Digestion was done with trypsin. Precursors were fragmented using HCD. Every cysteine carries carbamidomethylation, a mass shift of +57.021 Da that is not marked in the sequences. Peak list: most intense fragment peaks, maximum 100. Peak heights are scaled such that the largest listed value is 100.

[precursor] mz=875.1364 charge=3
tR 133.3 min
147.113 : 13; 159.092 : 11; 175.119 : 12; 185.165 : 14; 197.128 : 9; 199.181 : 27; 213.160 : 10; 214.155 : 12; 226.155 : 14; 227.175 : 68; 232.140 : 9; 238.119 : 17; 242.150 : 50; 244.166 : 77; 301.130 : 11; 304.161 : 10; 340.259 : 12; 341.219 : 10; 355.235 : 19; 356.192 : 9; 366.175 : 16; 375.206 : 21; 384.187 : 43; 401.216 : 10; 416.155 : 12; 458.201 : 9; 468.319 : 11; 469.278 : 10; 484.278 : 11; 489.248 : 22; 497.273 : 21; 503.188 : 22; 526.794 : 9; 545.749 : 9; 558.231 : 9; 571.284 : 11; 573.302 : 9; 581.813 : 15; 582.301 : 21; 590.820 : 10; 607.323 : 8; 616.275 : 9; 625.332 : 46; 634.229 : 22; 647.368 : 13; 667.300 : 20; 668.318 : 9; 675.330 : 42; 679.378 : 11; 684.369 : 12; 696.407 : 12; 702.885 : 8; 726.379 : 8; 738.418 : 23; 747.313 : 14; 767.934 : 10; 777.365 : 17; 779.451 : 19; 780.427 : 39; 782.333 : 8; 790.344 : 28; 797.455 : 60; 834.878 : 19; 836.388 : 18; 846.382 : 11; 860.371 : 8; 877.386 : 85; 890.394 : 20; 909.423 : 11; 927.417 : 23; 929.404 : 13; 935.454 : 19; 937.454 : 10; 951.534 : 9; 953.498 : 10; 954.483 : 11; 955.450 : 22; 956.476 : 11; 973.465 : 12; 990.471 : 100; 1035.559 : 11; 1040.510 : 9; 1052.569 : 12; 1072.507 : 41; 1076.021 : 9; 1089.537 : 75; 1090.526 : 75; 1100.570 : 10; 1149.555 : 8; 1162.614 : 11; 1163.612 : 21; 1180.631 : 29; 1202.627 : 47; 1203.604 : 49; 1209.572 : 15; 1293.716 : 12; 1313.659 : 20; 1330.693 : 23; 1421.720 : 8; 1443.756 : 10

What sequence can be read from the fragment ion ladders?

The precursor at m/z 875.1364, charge 3+, has a neutral mass of 2622.387 Da.

y ions read from the C-terminal end; the starting point is water plus a proton (19.018):
y1 147.113: +128.095 = K
y2 244.166: +97.053 = P
y3 375.206: +131.040 = M
y4 489.248: +114.042 = N
y5 675.330: +186.082 = W
y7 877.386: +202.056 = possibly D + S (order not shown)
y8 990.471: +113.085 = L/I
y9 1089.537: +99.066 = V
y10 1202.627: +113.090 = L/I
y11 1330.693: +128.066 = Q
Delta mass, final y ion to intact peptide (MH+): 1292.70 = a gap, left open

We read the b series from the N-terminus, starting from a proton (1.007):
b2 227.175: +226.168 = tentatively L/I + L/I
b3 340.259: +113.084 = L/I
b4 468.319: +128.060 = Q
b6 696.407: +228.088 = possibly M + P, or N + N (order not shown)
b7 797.455: +101.048 = T
b9 951.534: +154.079 = possibly G + P (order not shown)
b10 1052.569: +101.035 = T
b11 1180.631: +128.062 = Q
b12 1293.716: +113.085 = L/I

Reading, N- to C-terminus: <226.168>LQ<228.088>T<154.079>TQLQLVL<202.056>WNMPK (unresolved stretches are given as masses). L stands for leucine or isoleucine, which have the same mass.

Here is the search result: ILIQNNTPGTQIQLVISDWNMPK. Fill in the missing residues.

226.168: IL, 226.168 by calculation
228.088: NN, 228.086 by calculation
154.079: PG, 154.074 by calculation
202.056: SD, 202.059 by calculation
The whole peptide comes to 2622.384 Da, against 2622.387 measured.

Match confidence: confident
Annotated peaks:
y(8)	990.471
y(7)	877.386
y(2)	244.166
y(9)	1089.537
b(2)	227.175
b(7)	797.455
int. IQ	242.150
y(10)	1202.627
int. PGTQIQ	625.332
int. PGTQ	384.187
y(5)	675.330
y(9)-NH3	1072.507
b(7)-NH3	780.427
b(11)	1180.631
a(2)	199.181
y(11)	1330.693
int. SDWN	503.188
y(4)	489.248
b(11)-NH3	1163.612
int. PGTQI	497.273
y(3)	375.206
y(11)-NH3	1313.659
int. LIQ	355.235
int. LV-CO	185.165
y(2)-H2O	226.155
y(1)	147.113
b(3)	340.259
b(6)	696.407
int. IQ-CO	214.155
b(12)	1293.716
int. DWN	416.155
b(10)	1052.569
b(4)	468.319
b(11)-H2O	1162.614
b(6)-NH3	679.378
imm. W	159.092
b(10)-NH3	1035.559
int. WN	301.130
int. LIQN	469.278
int. LV	213.160
y(12)	1443.756
int. QLV	341.219
int. QNNT	458.201
int. IQN	356.192
b(9)	951.534